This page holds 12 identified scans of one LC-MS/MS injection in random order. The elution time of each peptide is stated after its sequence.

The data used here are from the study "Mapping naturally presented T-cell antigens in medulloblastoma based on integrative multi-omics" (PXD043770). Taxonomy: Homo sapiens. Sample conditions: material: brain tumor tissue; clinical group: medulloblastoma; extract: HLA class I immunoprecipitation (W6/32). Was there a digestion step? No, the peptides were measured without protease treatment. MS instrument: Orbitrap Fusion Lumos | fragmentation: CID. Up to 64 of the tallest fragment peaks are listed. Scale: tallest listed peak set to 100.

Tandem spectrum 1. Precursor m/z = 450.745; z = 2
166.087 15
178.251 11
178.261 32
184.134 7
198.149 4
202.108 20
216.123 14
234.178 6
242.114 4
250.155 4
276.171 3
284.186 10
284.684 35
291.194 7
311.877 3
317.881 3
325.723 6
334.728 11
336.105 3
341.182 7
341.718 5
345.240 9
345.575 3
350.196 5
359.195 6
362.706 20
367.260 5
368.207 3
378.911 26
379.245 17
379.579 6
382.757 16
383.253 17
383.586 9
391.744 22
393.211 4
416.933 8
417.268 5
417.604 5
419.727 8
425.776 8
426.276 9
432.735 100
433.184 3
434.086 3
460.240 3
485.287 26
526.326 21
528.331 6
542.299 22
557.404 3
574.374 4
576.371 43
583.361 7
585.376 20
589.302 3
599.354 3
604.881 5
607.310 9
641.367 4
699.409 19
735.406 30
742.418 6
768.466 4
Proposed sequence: GTTVTFKF
Estimated probability: 0.99
Other contenders: none
Peaks accounted for:
y1	166.09
y4	542.30
y5	641.37
y6	742.42
b4	359.20
b5	460.24
b6	607.31
b7	735.41
b7++	368.21
y2-H2O	276.17
y6-H2O++	362.71
b3-H2O	242.11
b4-H2O	341.18
b6-H2O	589.30
RT: 53.1 min

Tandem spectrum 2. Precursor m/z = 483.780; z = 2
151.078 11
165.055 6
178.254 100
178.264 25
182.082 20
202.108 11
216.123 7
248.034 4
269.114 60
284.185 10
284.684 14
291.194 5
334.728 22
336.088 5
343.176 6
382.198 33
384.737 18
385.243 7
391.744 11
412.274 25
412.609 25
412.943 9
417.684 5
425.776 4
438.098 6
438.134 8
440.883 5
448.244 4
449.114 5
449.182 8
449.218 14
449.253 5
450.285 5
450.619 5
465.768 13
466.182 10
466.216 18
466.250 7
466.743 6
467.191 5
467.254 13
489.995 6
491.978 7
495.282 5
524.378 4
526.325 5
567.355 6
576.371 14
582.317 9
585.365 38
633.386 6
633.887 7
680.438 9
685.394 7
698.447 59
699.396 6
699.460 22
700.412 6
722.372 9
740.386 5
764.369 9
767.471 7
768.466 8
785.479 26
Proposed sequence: LIGTSILSY
Estimated probability: 0.99
Other contenders: none
Peaks accounted for:
y1	182.08
y2	269.11
y3	382.20
y4	495.28
y5	582.32
y7	740.39
b4	385.24
b6	585.37
b7	698.45
b8	785.48
y7-H2O	722.37
b6-H2O	567.36
b7-H2O	680.44
b8-H2O	767.47
RT: 74.5 min

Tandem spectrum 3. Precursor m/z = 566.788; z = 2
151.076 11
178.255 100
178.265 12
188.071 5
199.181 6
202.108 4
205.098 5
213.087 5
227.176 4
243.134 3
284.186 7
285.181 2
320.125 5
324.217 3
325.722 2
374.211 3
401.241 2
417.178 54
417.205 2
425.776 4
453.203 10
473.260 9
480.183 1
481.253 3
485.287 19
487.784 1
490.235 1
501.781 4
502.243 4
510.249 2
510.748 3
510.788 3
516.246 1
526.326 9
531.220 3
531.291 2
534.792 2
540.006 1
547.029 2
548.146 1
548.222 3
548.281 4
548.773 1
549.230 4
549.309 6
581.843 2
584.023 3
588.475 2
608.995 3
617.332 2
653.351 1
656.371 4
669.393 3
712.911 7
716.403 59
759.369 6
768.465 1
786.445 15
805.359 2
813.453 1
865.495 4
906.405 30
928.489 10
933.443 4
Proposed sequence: IIM(+15.99)KDVPDW
Estimated probability: 0.99
Other contenders: none
Peaks accounted for:
y1	205.10
y2	320.13
y3	417.18
y4	516.25
y6	759.37
y7	906.41
y8++	510.25
b2	227.18
b3	374.21
b5	617.33
b6	716.40
b7	813.45
b8	928.49
a2	199.18
parent-CH4SO++	534.79
int(PD)	213.09
int(M(+15.99)KDV)	490.24
RT: 53.9 min

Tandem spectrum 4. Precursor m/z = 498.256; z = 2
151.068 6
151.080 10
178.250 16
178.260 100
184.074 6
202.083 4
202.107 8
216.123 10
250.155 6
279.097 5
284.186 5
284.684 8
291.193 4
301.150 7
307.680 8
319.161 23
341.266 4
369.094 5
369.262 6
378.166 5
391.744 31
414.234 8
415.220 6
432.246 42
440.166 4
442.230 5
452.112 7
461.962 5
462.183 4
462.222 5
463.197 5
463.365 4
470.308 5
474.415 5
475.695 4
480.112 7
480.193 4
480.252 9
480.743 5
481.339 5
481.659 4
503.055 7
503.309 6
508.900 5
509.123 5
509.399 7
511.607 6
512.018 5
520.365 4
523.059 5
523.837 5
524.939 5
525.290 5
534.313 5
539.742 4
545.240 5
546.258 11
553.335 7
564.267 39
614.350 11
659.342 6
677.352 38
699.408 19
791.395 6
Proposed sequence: YDVSVLNSV
Estimated probability: 0.99
Other contenders: none
Peaks accounted for:
y3	319.16
y4	432.25
b2	279.10
b3	378.17
b5	564.27
b6	677.35
b7	791.40
y3-H2O	301.15
y4-H2O	414.23
y4-NH3	415.22
y7-H2O	699.41
b5-H2O	546.26
b6-H2O	659.34
RT: 66.6 min

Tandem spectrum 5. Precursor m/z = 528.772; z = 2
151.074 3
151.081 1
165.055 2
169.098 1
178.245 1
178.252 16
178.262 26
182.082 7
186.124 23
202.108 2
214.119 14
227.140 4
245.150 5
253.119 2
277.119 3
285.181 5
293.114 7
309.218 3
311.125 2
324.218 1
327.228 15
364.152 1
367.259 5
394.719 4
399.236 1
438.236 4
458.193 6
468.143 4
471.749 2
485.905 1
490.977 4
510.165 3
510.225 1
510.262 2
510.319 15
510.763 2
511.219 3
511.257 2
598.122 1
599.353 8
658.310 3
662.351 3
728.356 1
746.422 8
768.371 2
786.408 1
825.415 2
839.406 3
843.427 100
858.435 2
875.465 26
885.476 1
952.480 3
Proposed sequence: NVGKTVFEY
Estimated probability: 0.99
Other contenders: none
Peaks accounted for:
y1	182.08
y2	311.13
y3	458.19
y5	658.31
y6	786.41
y7	843.43
y8++	471.75
b2	214.12
b4	399.24
b6	599.35
b7	746.42
b8	875.47
b8++	438.24
y2-H2O	293.11
y7-H2O	825.42
b8-NH3	858.44
a2	186.12
int(FE)	277.12
RT: 46.0 min

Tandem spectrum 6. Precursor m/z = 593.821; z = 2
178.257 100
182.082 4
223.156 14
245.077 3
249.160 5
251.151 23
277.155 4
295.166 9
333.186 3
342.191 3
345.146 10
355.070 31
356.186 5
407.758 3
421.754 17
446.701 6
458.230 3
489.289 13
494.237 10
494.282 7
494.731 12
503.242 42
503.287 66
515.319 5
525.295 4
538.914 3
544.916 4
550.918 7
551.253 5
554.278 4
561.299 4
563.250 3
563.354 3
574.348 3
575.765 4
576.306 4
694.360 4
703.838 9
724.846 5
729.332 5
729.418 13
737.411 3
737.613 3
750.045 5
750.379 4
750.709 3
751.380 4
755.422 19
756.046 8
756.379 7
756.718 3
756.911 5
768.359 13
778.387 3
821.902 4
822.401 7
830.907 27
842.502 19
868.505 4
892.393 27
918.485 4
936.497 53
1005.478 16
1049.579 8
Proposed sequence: HIGKGVHLYY
Estimated probability: 0.99
Other contenders: none
Peaks accounted for:
y1	182.08
y2	345.15
y3	458.23
y5	694.36
y6	751.38
y8	936.50
y9	1049.58
y9++	525.30
b2	251.15
b7	729.42
b8	842.50
b8++	421.75
b9++	503.29
b6-H2O	574.35
b9-H2O++	494.28
a2	223.16
RT: 35.3 min

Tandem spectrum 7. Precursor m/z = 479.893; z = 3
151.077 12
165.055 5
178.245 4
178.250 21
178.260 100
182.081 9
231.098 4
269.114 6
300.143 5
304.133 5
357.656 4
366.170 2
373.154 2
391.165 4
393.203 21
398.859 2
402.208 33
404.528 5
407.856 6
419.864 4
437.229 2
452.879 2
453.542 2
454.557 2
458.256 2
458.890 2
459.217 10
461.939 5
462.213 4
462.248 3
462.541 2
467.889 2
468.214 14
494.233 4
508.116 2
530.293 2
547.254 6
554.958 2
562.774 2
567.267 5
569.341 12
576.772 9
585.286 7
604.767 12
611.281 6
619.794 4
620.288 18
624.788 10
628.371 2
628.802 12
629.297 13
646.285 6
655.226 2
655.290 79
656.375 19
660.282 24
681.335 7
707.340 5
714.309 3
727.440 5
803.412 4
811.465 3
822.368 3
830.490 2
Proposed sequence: KTDRDDKYFSY
Estimated probability: 0.99
Other contenders: none
Peaks accounted for:
y1	182.08
y2	269.11
y5	707.34
y6	822.37
y8++	547.25
y9++	604.77
y10++	655.29
b6++	366.17
b9++	585.29
b10++	628.80
y10-H2O++	646.29
b5-NH3++	300.14
b6-NH3	714.31
b6-NH3++	357.66
b9-NH3++	576.77
b10-H2O++	619.79
b10-NH3++	620.29
Further peaks fit a co-eluting peptide: GVM(+15.99)SPPLSR (2+), giving b3 304.13, b4 391.17, y5 569.34, y6 656.38, y7 803.41
RT: 32.4 min

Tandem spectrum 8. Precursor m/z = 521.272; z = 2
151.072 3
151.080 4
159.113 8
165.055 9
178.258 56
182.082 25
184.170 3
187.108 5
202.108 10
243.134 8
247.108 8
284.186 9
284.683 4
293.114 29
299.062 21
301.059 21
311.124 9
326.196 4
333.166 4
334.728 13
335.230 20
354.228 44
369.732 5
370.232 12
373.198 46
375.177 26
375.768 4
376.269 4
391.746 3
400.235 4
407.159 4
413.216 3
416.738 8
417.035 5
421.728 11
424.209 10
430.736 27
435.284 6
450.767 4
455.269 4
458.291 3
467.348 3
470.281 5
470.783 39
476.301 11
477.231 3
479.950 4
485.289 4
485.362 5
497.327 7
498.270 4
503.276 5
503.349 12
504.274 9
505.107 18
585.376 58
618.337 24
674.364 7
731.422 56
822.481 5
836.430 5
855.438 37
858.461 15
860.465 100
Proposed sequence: SVGRAFLEY
Estimated probability: 0.99
Other contenders: none
Peaks accounted for:
y1	182.08
y2	311.12
y3	424.21
y7	855.44
b2	187.11
b4	400.24
b6	618.34
b7	731.42
b8	860.47
b8++	430.74
y2-H2O	293.11
b8-H2O++	421.73
a2	159.11
RT: 52.1 min

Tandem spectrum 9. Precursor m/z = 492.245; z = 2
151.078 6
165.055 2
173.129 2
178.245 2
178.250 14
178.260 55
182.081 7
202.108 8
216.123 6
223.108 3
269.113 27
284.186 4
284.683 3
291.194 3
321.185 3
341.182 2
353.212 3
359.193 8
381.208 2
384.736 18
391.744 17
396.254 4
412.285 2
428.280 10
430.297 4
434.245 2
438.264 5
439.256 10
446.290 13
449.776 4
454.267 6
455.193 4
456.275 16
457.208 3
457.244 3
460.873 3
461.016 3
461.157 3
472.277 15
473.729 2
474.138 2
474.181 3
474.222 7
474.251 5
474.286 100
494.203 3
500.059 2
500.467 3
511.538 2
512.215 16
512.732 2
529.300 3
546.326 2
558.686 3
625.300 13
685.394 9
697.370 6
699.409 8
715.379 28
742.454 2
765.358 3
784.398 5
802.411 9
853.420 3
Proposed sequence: SLGTLGWSY
Estimated probability: 0.99
Other contenders: none
Peaks accounted for:
y1	182.08
y2	269.11
y3	455.19
y4	512.22
y5	625.30
b4	359.19
b5	472.28
b6	529.30
b7	715.38
b8	802.41
y4-H2O	494.20
y7-H2O	765.36
b4-H2O	341.18
b5-H2O	454.27
b7-H2O	697.37
b8-H2O	784.40
a2	173.13
RT: 73.4 min

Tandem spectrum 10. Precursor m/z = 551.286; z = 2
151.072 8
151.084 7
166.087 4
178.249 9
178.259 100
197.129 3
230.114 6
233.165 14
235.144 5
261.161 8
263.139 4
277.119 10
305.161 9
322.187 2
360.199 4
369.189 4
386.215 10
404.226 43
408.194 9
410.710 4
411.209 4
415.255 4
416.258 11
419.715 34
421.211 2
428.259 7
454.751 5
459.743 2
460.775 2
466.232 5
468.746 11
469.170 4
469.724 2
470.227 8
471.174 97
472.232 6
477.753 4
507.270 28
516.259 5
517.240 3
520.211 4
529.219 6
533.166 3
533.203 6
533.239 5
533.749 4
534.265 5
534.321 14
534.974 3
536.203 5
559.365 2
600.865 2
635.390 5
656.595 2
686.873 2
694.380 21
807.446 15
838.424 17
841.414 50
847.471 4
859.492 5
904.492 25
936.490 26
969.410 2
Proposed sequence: FIM(+15.99)GKTIEF
Estimated probability: 0.99
Other contenders: none
Peaks accounted for:
y1	166.09
y6	694.38
y7	841.41
y7++	421.21
y8++	477.75
b2	261.16
b3	408.19
b7	807.45
b7++	404.23
b8	936.49
b8++	468.75
y2-H2O	277.12
b8-H2O++	459.74
a2	233.17
Further peaks fit a co-eluting peptide: PVGPDAILRY (2+), giving b2 197.13, b5 466.23, y5 635.39, y7 847.47, y8 904.49
RT: 59.3 min

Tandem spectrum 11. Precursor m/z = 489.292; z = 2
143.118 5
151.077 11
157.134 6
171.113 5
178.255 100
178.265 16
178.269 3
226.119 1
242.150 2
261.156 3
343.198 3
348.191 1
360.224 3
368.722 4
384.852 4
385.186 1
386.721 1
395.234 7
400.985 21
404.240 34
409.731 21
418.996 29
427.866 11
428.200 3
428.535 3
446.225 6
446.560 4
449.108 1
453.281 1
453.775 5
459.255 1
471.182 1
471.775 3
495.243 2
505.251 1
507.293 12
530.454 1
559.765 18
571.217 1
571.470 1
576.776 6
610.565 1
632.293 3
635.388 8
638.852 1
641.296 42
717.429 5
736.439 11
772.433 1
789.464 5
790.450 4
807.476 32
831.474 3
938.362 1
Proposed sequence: AVATKFVNK
Estimated probability: 0.99
Other contenders: none
Peaks accounted for:
y2	261.16
y3	360.22
y4	507.29
y5	635.39
y6	736.44
y6++	368.72
y7	807.48
y7++	404.24
y8++	453.78
b2	171.11
b3	242.15
b4	343.20
b7	717.43
b8	831.47
y7-H2O	789.46
y7-NH3	790.45
y7-H2O++	395.23
b5-H2O	453.28
a2	143.12
RT: 21.8 min

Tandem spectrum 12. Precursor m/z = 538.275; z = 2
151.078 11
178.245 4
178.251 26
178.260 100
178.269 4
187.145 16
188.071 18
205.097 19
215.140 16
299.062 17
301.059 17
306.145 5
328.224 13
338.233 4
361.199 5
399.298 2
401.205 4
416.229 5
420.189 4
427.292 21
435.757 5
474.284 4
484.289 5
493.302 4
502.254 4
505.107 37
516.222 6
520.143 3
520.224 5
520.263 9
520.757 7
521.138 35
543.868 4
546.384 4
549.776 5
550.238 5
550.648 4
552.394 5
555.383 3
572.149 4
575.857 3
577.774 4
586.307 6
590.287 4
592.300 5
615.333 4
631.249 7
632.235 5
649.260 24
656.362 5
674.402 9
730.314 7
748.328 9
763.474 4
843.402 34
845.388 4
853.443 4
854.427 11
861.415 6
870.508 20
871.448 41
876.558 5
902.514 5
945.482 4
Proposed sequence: TILVDNNTW
Estimated probability: 0.99
Other contenders: none
Peaks accounted for:
y1	205.10
y2	306.15
y3	420.19
y5	649.26
y6	748.33
y7	861.42
b2	215.14
b3	328.22
b4	427.29
b6	656.36
b8	871.45
y4-H2O	516.22
y5-H2O	631.25
y5-NH3	632.24
y6-H2O	730.31
y7-H2O	843.40
b8-H2O	853.44
b8-NH3	854.43
a2	187.15
a4	399.30
RT: 65.5 min